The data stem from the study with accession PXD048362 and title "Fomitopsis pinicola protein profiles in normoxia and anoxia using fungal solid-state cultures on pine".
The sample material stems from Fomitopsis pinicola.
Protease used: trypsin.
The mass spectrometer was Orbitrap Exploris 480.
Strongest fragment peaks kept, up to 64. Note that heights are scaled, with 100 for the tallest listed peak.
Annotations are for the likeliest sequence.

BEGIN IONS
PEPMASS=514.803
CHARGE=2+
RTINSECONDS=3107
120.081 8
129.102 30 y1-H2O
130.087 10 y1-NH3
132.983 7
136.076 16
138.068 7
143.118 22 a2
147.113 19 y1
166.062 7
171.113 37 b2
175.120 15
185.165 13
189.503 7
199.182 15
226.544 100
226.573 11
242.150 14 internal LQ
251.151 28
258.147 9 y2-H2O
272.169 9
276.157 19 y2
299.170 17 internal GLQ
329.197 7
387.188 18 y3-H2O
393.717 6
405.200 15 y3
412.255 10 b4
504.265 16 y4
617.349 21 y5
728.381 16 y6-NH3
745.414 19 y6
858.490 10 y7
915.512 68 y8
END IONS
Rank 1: IGLQLVEEK
Confidence: 99%
Lower-ranked matches: nothing close
Chemical formula: C46H81N11O15 | Explained intensity: 59% | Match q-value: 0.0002 | Measured neutral mass: 1027.591 Da | Order not fixed by the main ion series: none